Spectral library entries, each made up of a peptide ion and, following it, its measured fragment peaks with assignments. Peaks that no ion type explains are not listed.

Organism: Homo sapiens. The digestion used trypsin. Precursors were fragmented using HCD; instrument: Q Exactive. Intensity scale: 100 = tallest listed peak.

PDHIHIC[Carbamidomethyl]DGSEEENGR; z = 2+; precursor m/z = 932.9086
110.072 44 Imm-H
175.120 64 y1
195.077 17 b2-H2O
213.088 20 b2
332.137 14 b3-H2O
346.184 19 y3
350.147 100 b3
435.236 22 a4
445.222 13 b4-H2O
463.232 39 b4
572.297 21 a5
600.291 34 b5
701.790 15 y12++
702.291 26 y12++ M+1
713.377 16 b6
877.367 51 y8
1152.427 38 y10
1153.429 40 y10 M+1
1265.510 27 y11
1266.513 35 y11 M+1
1402.570 42 y12
1403.573 70 y12 M+1
Est. probability: 90%